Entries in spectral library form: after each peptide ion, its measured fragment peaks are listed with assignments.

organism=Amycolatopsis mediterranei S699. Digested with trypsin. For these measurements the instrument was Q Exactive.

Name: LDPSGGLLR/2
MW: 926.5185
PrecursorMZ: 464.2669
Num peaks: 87
70.066 100 imm(P)
72.081 21
74.060 5
75.056 2
84.045 3
84.081 7
86.097 47 imm(L/I)
101.071 5
102.055 3
110.071 4
120.081 3
127.050 1
129.102 8
130.086 3
136.076 3
143.118 5 int. GL-CO
147.112 7
155.081 2
157.097 6 int. PS-CO
157.133 5
158.093 2 y1-NH3
159.092 2
169.133 4
171.112 3 int. GL
173.093 1
173.128 53
175.119 15 y1
183.112 8
183.149 26
185.092 10 int. PS
185.128 3
197.128 2
201.123 27 a2
201.144 1
204.135 3
207.764 4
211.143 9
213.087 2 int. DP
229.118 7 b2
248.160 2
260.194 1
270.109 2
271.176 1 y2-NH3
275.172 2
282.180 4
284.196 2 int. GLL
288.204 1 y2
312.179 2
332.192 6
347.192 1
350.210 56 y7++
353.183 1
355.196 1
359.238 3
363.698 1
371.194 1
407.725 1 y8++
414.228 5
425.263 3
426.265 3
445.276 6
458.308 3 y4
503.776 2
515.329 23 y5
544.345 5
545.302 4
559.320 2
584.352 3 y6-H2O
593.329 3
602.361 46 y6
612.346 7
615.382 10
644.374 2
645.374 4
681.407 2 y7-H2O
682.377 3
699.414 32 y7
715.410 5
716.409 15
717.385 7
725.383 3
726.386 13
728.465 13
730.402 2
814.440 1 y8
829.492 4
830.468 4
Posterior probability: 99%